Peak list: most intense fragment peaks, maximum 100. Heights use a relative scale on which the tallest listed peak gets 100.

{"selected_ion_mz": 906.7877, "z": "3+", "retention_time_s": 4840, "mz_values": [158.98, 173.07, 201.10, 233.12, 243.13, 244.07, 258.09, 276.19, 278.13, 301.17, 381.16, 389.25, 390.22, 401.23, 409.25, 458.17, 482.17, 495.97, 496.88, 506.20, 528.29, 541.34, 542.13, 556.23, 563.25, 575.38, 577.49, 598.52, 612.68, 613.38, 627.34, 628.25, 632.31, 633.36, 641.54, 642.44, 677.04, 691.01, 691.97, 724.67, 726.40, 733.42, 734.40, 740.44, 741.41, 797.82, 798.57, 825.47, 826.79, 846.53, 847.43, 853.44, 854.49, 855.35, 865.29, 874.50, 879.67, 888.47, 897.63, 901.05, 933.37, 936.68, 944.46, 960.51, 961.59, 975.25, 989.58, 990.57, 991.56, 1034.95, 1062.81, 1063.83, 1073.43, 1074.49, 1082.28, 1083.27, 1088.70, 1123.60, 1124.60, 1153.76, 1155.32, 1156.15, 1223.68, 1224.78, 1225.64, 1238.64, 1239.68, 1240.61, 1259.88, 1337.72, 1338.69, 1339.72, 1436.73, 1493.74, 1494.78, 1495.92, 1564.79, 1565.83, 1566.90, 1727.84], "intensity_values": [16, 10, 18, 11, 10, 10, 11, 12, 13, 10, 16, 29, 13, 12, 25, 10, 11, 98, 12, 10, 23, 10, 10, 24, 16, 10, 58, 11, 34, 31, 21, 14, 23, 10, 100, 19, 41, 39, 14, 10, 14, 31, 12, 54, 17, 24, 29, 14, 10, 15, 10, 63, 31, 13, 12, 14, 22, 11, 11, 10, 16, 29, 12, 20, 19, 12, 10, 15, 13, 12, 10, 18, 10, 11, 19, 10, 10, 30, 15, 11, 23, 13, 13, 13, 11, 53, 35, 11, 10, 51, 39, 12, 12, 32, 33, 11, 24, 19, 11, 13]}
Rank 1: AEAHFALIHYAGVVDYN(+0.98)ITGWLEK (0.80); or AEAHFALIHYAGVVDYNITGWLEK at M+1 (0.05)
The extra dalton could be deamidation or an isotope peak.
Source protein: Myosin-2 (MYH2, Q9UKX2)
Protein positions: 576-599
Taxon: Homo sapiens
Precursor neutral mass: 2717.341 Da
Marked peaks (top candidate):
- 276.19: y2
- 389.25: y3
- 575.38: y4
- 733.42: y6
- 846.53: y7
- 1124.60: y9
- 1338.69: y11
- 1494.78: y13
- 865.29: y15 2+
- 933.37: y16 2+
- 1082.28: y19 2+
- 1259.88: y22 2+
- 201.10: b2
- 409.25: b4
- 556.23: b5
- 627.34: b6
- 853.44: b8
- 990.57: b9
- 495.97: b9 2+
- 577.49: b10 2+
- 612.68: b11 2+
- 641.54: b12 2+
- 691.01: b13 2+
- 879.67: b16 2+
- 944.46: y8-NH3
- 173.07: a2
- 528.29: a5
- 825.47: a8
- 632.31: y5 or b12-H2O 2+
- 740.44: b7 or b14 2+
- 901.05: parent-H2O 3+
- 158.98: Imm-W
- 734.40: y6 M+1
- 847.43: y7 M+1
- 854.49: b8 M+1
- 1339.72: y11 M+1
- 1495.92: y13 M+1

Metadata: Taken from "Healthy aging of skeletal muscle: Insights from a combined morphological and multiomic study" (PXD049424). Organism: Homo sapiens. Label-free proteomic profiling of healthy human skeletal muscle biopsies from two groups, to describe molecular differences in muscle under physiological conditions. The proteomes of the two groups were compared as part of a combined morphological, transcriptomic and proteomic study. Cleavage enzyme: trypsin. Instrument = Orbitrap Fusion Lumos; fragmentation = HCD. Fragment m/z values are accurate only to about 0.5.